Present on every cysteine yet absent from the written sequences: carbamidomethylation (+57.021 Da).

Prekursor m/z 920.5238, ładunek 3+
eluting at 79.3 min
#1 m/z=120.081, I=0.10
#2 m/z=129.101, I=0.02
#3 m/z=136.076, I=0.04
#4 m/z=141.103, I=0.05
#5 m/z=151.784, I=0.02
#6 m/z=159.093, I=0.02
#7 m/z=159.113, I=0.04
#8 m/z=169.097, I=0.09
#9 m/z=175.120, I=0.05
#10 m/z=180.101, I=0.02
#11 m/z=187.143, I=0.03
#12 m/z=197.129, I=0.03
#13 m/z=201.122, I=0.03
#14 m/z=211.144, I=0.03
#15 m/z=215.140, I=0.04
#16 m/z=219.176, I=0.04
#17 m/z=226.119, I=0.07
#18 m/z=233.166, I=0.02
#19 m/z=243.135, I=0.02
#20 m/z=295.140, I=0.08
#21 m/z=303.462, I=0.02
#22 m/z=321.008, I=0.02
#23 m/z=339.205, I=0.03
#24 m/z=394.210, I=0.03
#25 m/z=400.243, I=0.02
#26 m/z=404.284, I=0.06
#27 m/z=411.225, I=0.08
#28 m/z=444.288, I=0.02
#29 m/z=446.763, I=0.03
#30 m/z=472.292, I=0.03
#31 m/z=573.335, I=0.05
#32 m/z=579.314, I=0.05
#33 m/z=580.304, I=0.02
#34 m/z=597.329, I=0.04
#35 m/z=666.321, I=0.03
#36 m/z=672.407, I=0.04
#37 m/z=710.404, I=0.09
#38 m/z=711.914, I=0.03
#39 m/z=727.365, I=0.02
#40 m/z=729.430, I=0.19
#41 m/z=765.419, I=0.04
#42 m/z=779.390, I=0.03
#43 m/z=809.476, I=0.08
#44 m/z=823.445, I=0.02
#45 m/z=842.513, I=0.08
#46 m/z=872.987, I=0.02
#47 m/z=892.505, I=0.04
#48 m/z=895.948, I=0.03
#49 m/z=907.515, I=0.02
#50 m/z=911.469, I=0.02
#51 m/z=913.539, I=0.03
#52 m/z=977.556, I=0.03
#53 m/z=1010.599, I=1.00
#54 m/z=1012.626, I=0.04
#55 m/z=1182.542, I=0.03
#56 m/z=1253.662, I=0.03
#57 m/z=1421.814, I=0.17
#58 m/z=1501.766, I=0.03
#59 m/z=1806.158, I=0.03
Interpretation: SVPLEASVLVTIEPAGSVPALGVTPTVR [fairly high, 90%]
PTMs: none
Molecular formula: C124H211N31O39
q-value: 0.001
Protein: Basement membrane-specific heparan sulfate proteoglycan core protein (HSPG2, P98160)
Location: 2413-2440
Taxon: Homo sapiens
Observed mass: 2758.550 Da
Peptide ends: one end was not made by the enzyme
Order not shown by the fragments: S1-A6, S7-E13, P14-V18, P25-V27
Peaks accounted for: 159.113 a2, 169.097 b2-H2O, 175.120 y1, 187.143 int TI-CO, 197.129 int VP, 201.122 int VT, 211.144 int PL, 215.140 int TI, 226.119 int PAG, 243.135 int LE, 339.205 int PALG, 411.225 int PLEA, 472.292 y4, 573.335 y5, 579.314 b6-H2O, 597.329 b6, 672.407 y6, 729.430 y7, 765.419 b8-H2O, 842.513 y8, 913.539 y9, 977.556 b10-H2O, 1010.599 y10, 1421.814 y15

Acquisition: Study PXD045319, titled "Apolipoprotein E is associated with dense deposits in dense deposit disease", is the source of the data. Sample source (organism): Homo sapiens. Peptides were produced with trypsin as the protease.